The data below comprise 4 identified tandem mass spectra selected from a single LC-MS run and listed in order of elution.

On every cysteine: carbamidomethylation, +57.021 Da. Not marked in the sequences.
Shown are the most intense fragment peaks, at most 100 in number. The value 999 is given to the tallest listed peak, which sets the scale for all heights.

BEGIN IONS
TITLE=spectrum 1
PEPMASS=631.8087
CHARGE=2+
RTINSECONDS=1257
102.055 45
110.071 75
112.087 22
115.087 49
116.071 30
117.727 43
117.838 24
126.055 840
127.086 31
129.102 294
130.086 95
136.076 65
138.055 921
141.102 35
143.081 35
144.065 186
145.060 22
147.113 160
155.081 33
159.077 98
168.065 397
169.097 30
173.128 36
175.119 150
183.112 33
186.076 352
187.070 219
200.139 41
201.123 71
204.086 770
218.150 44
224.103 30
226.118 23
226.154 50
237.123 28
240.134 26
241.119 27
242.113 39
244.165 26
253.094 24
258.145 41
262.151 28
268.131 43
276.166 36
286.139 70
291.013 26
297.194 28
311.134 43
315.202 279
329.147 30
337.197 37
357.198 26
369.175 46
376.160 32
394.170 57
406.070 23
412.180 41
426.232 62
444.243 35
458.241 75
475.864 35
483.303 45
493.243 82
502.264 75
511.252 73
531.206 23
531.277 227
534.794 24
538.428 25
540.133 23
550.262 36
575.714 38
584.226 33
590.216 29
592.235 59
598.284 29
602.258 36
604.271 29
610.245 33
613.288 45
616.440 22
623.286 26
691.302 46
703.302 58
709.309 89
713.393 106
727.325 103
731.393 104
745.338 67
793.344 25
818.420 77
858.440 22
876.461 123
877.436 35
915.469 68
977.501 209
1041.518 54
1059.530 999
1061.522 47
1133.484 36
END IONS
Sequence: SGPSTVSEPAK + O-linked sugar of composition HexNAc1 (+203.079 Da) (site open) - 90%
Fragment ions:
102.055,immonium E
127.086,GP-CO internal
129.102,y1-H2O
130.086,y1-NH3
138.055,ox HexNAc fragment
141.102,PA-CO internal
144.065,ox HexNAc fragment
145.060,b2
147.113,y1
155.081,GP internal
168.065,ox HexNAc-2H2O
169.097,PA internal
186.076,ox HexNAc-H2O
200.139,y2-H2O
201.123,y2-NH3
204.086,ox HexNAc
218.150,y2
224.103,b3-H2O
242.113,b3
268.131,PST-H2O internal
286.139,PST internal
297.194,y3-H2O
311.134,b4-H2O
315.202,y3
329.147,b4
357.198,y7-H2O²⁺
412.180,b5-H2O
426.232,y4-H2O
444.243,y4
458.241,y9²⁺
511.252,b6-H2O
531.277,y5
598.284,b7-H2O
727.325,b8-H2O
731.393,y7
745.338,b8
818.420,y8
915.469,y9
1059.530,Y0

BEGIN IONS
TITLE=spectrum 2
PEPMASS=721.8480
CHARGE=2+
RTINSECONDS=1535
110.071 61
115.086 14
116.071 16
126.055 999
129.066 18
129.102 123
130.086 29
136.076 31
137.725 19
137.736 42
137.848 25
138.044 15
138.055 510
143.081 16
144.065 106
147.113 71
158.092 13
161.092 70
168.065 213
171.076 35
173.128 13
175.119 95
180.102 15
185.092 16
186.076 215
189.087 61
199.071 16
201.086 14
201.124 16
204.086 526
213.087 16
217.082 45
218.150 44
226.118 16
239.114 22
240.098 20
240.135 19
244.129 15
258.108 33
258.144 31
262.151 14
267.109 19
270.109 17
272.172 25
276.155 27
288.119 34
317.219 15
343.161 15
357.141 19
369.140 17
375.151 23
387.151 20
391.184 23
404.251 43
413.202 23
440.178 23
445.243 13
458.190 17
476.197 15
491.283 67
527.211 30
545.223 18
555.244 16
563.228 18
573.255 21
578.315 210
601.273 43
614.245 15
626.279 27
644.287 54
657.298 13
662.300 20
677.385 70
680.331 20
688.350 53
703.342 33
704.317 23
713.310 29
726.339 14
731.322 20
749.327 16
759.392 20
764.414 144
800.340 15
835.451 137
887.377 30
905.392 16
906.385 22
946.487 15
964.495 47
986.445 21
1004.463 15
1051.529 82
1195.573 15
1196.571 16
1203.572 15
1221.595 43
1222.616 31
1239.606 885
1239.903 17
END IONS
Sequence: TSSEASVSSSVAK, carrying O-linked sugar of composition HexNAc1 (+203.079 Da) at an undetermined site - 90%
Fragment ions:
129.102,y1-H2O
130.086,y1-NH3
138.055,ox HexNAc fragment
144.065,ox HexNAc fragment
147.113,y1
161.092,a2
168.065,ox HexNAc-2H2O
171.076,b2-H2O
186.076,ox HexNAc-H2O
189.087,b2
199.071,SE-H2O internal
201.086,EA internal
201.124,y2-NH3
204.086,ox HexNAc
217.082,SE internal
218.150,y2
240.135,ASV-H2O internal
258.108,b3-H2O
258.144,ASV internal
270.109,SEA-H2O internal
288.119,SEA internal
317.219,y3
375.151,SSEA internal
387.151,b4-H2O
404.251,y4
458.190,b5-H2O
476.197,b5
491.283,y5
545.223,b6-H2O
563.228,b6
578.315,y6
644.287,b7-H2O
662.300,b7
677.385,y7
731.322,b8-H2O
749.327,b8
764.414,y8
835.451,y9
905.392,b10-H2O
946.487,y10-H2O
964.495,y10
1004.463,b11-H2O
1051.529,y11
1239.606,Y0

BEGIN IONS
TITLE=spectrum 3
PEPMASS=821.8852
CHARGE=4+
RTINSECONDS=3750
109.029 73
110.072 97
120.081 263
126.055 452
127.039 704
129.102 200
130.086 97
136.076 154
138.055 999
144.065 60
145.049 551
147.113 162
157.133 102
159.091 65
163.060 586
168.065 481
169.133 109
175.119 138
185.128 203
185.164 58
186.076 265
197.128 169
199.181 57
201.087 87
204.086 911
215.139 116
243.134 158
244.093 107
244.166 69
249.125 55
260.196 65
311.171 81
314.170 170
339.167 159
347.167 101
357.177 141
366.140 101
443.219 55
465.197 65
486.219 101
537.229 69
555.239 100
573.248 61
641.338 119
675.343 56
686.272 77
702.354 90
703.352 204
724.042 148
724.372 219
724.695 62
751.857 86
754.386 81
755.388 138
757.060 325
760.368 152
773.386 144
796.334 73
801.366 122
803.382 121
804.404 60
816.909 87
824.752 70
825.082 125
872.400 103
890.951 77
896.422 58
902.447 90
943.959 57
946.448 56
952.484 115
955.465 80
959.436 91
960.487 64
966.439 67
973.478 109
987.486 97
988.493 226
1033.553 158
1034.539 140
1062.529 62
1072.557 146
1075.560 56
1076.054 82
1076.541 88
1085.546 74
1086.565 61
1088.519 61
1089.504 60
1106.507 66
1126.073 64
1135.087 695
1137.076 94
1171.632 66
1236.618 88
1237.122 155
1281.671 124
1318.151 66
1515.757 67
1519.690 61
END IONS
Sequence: VPVSHSFPHPLYN(+1216.42)MSLLK at M+2 - 90%
Fragment ions:
110.072,immonium H
120.081,immonium F
129.102,y1-H2O
130.086,y1-NH3
136.076,immonium Y
138.055,ox HexNAc fragment
144.065,ox HexNAc fragment
147.113,y1
168.065,ox HexNAc-2H2O
169.133,a2
186.076,ox HexNAc-H2O
197.128,b2
204.086,ox HexNAc
260.196,y2
366.140,ox HexHexNAc
754.386,b7
755.388,b7 iso1
757.060,Y1³⁺
824.752,Y2³⁺
825.082,Y2³⁺ iso1
960.487,b17²⁺
988.493,b9
1033.553,Y0²⁺
1085.546,b10
1135.087,Y1²⁺
1236.618,Y2²⁺
1237.122,Y2²⁺ iso1

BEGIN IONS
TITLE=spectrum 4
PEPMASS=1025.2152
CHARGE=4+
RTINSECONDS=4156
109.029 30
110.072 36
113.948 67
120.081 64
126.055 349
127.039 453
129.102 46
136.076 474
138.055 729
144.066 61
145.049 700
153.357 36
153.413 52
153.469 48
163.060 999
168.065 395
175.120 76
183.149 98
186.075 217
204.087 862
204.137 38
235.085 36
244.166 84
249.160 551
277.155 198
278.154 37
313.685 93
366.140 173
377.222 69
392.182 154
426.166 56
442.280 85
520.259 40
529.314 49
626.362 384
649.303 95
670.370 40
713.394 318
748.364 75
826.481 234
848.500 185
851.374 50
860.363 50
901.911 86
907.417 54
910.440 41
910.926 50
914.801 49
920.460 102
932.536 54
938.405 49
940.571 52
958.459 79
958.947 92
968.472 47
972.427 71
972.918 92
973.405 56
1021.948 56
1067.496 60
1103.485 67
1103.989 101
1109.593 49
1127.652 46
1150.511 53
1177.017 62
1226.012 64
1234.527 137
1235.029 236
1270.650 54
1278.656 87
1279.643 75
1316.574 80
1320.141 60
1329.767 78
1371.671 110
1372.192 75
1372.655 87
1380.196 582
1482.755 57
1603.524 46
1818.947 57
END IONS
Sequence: SN(+1540.53)HTIWFGHFTTSTILSPSPGIR at M+1 - 90%
Fragment ions:
110.072,immonium H
120.081,immonium F
138.055,ox HexNAc fragment
144.066,ox HexNAc fragment
168.065,ox HexNAc-2H2O
175.120,y1
186.075,ox HexNAc-H2O
204.087,ox HexNAc
313.685,y6²⁺
366.140,ox HexHexNAc
442.280,y4
529.314,y5
626.362,y6
713.394,y7
826.481,y8
920.460,Y1³⁺
1109.593,y20²⁺
1127.652,y11
1278.656,Y0²⁺
1380.196,Y1²⁺

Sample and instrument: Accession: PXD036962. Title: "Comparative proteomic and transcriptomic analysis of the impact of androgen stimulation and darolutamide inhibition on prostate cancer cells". The sample derives from Homo sapiens. VCaP cells lysed in 5% SDS, trypsin digestion (S-trap), high-pH reverse phase fractionation into 6 fractions, 2 h nanoLC-MS/MS on Q Exactive Plus, label-free quantification with MaxQuant. The sample: strain: VCaP; material: prostate cancer cell line. Proteins were subjected to digestion with trypsin. Run on Q Exactive Plus, fragmented with HCD.